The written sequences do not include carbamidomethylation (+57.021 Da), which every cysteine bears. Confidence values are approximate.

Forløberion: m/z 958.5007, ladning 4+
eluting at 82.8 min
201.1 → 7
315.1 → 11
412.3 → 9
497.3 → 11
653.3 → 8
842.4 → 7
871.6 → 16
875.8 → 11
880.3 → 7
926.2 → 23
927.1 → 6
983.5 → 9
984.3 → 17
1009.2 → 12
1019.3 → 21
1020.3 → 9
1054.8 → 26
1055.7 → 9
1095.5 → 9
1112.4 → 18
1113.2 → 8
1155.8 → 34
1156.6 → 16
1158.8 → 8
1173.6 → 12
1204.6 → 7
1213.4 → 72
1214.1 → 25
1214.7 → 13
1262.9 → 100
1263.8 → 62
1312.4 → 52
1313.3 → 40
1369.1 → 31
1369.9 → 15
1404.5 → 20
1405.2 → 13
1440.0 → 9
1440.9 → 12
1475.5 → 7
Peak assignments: y18²⁺ (926.2) | y19²⁺ (983.5) | y20²⁺ (1019.3) | y21²⁺ (1054.8) | y22²⁺ (1112.4) | y23²⁺ (1155.8) | y24²⁺ (1213.4) | y25²⁺ (1262.9) | y25³⁺ (842.4) | y26²⁺ (1312.4) | y27²⁺ (1369.1) | y28²⁺ (1404.5) | y29²⁺ (1440.0) | y30²⁺ (1475.5) | b2 (201.1) | b3 (315.1) | b4 (412.3) | b7 (653.3) | b13 (1095.5)
Putative peptide: AENPLGAASAAAALVVDSDAADTASRPGTSTAALLAHLQR
ID confidence: 90%
Molecular formula: C161H268N50O58
Bonds covered: 17 of 39
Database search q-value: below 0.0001
Protein: Obscurin (OBSCN, Q5VST9)
Protein positions: 186-225
Species: Homo sapiens
Measured neutral mass: 3829.974 Da

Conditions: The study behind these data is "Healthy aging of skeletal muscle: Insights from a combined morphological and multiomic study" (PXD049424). This one is from Homo sapiens. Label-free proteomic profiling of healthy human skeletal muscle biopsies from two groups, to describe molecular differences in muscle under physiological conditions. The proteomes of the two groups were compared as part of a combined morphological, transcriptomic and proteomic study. The sample: material: skeletal muscle biopsy; clinical group: healthy (no neuromuscular disorder); extract: whole tissue protein lysate, tryptic digest. Digestion: trypsin. Setup: Orbitrap Fusion Lumos, HCD. MS2 resolution: low (0.5 m/z tolerance).